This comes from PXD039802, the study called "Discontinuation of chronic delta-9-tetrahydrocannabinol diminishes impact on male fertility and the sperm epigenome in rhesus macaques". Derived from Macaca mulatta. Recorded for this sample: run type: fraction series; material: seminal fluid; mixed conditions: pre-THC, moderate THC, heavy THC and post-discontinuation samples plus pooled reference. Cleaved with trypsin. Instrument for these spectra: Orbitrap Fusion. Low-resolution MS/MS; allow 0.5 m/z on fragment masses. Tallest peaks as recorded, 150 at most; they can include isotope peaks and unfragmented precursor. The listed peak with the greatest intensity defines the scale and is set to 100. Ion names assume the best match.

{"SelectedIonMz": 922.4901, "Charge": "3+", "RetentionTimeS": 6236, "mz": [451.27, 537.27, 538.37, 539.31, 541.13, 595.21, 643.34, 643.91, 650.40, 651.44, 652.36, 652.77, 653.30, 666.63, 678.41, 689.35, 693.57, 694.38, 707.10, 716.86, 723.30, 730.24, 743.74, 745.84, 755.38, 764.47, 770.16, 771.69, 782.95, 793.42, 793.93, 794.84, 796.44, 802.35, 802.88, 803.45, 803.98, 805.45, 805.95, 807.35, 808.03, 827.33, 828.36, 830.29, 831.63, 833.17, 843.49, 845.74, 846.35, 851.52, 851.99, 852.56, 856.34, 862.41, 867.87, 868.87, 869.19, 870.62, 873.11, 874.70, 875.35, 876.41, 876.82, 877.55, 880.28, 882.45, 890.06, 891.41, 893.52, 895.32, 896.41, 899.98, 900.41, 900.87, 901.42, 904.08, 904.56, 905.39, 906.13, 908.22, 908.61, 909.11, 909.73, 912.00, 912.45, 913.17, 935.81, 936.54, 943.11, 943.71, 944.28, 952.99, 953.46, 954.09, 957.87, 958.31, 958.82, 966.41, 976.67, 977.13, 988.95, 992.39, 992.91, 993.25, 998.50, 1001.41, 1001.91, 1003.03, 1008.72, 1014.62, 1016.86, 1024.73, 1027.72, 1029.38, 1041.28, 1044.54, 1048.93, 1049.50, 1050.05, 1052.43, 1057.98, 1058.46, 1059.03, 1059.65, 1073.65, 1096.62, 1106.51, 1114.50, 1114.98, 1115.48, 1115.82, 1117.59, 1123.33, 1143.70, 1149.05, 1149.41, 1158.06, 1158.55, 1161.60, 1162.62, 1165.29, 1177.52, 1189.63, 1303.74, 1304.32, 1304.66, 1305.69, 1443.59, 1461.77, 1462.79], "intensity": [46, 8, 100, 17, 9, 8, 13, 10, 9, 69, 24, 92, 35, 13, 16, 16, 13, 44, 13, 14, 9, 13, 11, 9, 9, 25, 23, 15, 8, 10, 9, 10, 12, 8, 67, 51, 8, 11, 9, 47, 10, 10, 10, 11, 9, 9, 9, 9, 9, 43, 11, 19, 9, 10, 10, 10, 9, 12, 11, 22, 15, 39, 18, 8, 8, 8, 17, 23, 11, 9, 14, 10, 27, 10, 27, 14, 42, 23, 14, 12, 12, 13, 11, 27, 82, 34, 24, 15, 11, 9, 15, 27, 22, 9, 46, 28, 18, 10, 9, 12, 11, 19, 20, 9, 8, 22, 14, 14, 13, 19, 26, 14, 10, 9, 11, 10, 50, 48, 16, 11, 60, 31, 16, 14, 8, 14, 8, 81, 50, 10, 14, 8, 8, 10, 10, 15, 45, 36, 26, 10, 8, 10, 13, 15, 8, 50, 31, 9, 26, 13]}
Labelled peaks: 451.27: y1, 538.37: y2, 539.31: y2 iso1, 651.44: y3, 652.36: y3 iso1, 652.77: b8++, 716.86: b9++, 764.47: y4, 802.88: b11++, 851.52: y5, 876.41: b12++, 957.87: b13++, 1014.62: y6, 1057.98: b15++, 1114.50: b16++, 1143.70: y7-H2O, 1158.06: b17++, 1161.60: y7 or a7, 1189.63: b7, 1304.66: b8, 1305.69: b8 iso1, 1461.77: y10, 1462.79: y10 iso1
Top candidate: (tmtpro)-REEEEVLDQGDFYSLLSK(tmtpro), 0.99
Elemental formula: C110[13C]14H195N25[15N]4O41 | Theoretical neutral mass: 2764.4416 Da | Mass error: +2.5 ppm | Share of listed intensity explained: 32% | Protein match: Peptidyl-glycine alpha-amidating monooxygenase isoform a preproprotein (PAM, I0FS58) | Organism: Macaca mulatta | Order taken from the database: R1-L7, G10-D11